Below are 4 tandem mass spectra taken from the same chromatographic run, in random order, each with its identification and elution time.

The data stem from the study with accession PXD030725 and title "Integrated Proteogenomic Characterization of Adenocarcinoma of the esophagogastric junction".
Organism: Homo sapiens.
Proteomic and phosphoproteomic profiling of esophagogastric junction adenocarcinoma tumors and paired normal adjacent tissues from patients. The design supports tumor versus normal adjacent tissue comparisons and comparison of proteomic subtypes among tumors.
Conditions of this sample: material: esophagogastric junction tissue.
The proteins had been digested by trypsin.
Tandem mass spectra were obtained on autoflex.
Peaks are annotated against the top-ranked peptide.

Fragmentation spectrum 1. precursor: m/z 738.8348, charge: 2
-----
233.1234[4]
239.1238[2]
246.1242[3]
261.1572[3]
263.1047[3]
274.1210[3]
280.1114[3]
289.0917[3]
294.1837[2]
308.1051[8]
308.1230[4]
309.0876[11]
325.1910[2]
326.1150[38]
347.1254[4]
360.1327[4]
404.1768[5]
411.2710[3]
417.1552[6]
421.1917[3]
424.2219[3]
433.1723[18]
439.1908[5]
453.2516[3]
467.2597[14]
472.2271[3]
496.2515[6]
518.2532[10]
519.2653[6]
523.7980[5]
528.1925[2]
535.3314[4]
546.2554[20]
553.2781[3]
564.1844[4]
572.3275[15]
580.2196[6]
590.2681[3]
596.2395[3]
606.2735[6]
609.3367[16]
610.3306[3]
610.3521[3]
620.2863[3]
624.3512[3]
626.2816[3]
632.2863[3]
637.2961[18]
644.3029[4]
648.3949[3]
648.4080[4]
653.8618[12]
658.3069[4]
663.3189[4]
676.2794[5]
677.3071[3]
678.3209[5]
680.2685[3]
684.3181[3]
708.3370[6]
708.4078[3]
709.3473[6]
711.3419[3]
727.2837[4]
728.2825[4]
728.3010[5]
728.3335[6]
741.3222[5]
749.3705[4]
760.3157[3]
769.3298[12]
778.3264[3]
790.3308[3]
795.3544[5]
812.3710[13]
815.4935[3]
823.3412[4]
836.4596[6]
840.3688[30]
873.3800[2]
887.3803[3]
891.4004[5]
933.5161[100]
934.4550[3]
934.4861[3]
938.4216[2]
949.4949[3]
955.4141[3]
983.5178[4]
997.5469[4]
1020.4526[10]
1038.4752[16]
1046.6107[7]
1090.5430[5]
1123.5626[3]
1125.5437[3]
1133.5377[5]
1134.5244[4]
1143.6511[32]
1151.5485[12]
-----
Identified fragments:
- 326.1150: y2
- 439.1908: y3
- 637.2961: y5
- 708.3370: y6
- 261.1572: b2
- 424.2219: b3
- 769.3298: b6
- 840.3688: b7
- 1038.4752: b9
- 1151.5485: b10
- 308.1051: y2-H2O
- 421.1917: y3-H2O
- 823.3412: b7-NH3
- 1020.4526: b9-H2O
- 1133.5377: b10-H2O
- 1134.5244: b10-NH3
- 812.3710: a7
- 360.1327: internal C(+57.02)QA
- 417.1552: internal GC(+57.02)QA
Peptide candidates: {"FLYGC(+57.02)QAPTIC(+57.02)F": "99%"}
tR = 78.4 min

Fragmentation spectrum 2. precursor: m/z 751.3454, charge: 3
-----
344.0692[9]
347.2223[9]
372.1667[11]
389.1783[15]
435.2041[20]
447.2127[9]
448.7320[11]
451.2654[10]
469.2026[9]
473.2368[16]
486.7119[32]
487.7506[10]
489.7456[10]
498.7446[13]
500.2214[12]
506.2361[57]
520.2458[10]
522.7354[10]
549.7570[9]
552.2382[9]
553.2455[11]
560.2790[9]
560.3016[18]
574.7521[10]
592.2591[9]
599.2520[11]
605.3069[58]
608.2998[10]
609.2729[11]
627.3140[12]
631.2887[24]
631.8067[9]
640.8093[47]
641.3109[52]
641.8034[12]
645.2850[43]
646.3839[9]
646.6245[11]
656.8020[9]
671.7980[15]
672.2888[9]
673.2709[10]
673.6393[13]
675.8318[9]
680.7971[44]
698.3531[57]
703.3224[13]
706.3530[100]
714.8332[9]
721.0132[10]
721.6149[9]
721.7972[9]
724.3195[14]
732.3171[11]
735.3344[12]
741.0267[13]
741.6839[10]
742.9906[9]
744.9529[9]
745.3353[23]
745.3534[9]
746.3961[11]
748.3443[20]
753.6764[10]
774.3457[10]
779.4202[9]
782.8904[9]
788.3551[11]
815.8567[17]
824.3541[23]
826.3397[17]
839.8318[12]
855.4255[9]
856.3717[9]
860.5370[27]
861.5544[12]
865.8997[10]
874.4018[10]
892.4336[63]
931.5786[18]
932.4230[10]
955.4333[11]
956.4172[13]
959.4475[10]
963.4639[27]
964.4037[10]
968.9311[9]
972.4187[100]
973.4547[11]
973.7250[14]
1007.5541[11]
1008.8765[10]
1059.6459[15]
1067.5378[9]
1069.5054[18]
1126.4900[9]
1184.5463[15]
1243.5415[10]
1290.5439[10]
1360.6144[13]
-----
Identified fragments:
- 435.2041: y3
- 506.2361: y4
- 605.3069: y5
- 706.3530: y6
- 892.4336: y7
- 963.4639: y8
- 640.8093: y11++
- 552.2382: b5
- 972.4187: b8
- 486.7119: b8++
- 1126.4900: b10
- 645.2850: b11++
- 1360.6144: b12
- 680.7971: b12++
- 824.3541: b14++
- 973.4547: b17++
- 473.2368: y8-H2O++
- 631.8067: y11-H2O++
- 671.7980: b12-H2O++
- 745.3353: precursor-H2O+++
- 389.1783: internal PGYA
- 641.3109: y11++ isotope
Peptide candidates: {"PSTEHSWFPGYAWTVAQC(+57.02)K": "99%"}
tR = 62.2 min

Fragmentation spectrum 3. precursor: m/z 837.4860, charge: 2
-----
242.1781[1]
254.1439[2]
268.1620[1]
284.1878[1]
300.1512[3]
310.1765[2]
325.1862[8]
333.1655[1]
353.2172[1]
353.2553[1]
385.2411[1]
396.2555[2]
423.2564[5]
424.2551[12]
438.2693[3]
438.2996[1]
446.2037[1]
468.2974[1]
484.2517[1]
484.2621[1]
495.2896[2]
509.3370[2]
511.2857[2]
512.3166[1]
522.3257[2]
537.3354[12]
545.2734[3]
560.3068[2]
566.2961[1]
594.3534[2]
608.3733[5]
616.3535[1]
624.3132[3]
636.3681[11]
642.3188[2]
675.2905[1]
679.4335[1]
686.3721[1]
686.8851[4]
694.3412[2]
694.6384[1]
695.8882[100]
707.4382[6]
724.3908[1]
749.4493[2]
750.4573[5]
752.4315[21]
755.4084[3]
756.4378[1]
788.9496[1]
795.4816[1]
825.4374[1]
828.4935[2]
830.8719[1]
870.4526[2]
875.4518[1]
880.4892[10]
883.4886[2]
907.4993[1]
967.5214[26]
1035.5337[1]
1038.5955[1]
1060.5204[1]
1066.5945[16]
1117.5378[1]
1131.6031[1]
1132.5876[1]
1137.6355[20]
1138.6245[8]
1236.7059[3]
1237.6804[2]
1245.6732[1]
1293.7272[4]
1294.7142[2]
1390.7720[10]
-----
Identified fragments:
- 423.2564: y3
- 522.3257: y4
- 636.3681: y5
- 749.4493: y6
- 880.4892: y7
- 967.5214: y8
- 484.2621: y8++
- 1066.5945: y9
- 1137.6355: y10
- 1236.7059: y11
- 1293.7272: y12
- 1390.7720: y13
- 695.8882: y13++
- 752.4315: y14++
- 438.2693: b5
- 537.3354: b6
- 608.3733: b7
- 707.4382: b8
- 1038.5955: b11
- 560.3068: y10-H2O++
- 686.8851: y13-H2O++
- 907.4993: b10-H2O
- 268.1620: internal LPG
- 325.1862: internal PGVA
- 424.2551: internal PGVAV
- 446.2037: internal SMLN
- 511.2857: internal PGVAVS
Peptide candidates: {"VALPGVAVSMLNVYLK": "99%"}
tR = 84.2 min

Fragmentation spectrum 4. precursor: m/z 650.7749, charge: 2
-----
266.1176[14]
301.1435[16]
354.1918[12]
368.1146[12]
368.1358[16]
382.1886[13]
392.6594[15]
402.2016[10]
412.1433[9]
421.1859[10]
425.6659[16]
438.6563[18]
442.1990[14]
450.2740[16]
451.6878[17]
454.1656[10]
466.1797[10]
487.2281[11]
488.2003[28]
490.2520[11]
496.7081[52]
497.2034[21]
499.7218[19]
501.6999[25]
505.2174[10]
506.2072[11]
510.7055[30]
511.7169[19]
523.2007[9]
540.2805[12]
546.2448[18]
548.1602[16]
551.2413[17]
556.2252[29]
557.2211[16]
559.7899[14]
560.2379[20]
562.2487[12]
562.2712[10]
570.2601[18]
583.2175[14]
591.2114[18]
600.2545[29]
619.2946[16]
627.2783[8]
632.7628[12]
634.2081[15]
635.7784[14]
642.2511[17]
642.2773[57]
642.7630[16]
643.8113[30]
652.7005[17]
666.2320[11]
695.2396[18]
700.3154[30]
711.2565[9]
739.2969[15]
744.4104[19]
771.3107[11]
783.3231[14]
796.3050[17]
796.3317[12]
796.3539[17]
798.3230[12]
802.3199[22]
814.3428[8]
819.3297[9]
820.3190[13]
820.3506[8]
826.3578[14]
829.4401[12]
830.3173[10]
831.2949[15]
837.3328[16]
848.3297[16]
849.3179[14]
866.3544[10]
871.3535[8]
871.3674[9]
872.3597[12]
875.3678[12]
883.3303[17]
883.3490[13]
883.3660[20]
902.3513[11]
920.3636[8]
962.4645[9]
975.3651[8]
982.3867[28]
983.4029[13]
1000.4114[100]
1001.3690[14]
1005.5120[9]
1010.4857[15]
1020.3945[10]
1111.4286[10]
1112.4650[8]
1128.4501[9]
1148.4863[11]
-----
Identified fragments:
- 562.2712: y5
- 814.3428: y7
- 871.3674: y8
- 1000.4114: y9
- 1128.4501: y10
- 600.2545: y11++
- 301.1435: b3
- 739.2969: b7
- 796.3317: b8
- 883.3490: b9
- 1020.3945: b10
- 510.7055: b10++
- 560.2379: b11++
- 487.2281: y4-H2O
- 982.3867: y9-H2O
- 1111.4286: y10-NH3
- 556.2252: y10-NH3++
- 501.6999: b10-H2O++
- 551.2413: b11-H2O++
- 642.2773: precursor-NH3++
Peptide candidates: {"TAQEGDHGSHVY": "99%"}
tR = 7.6 min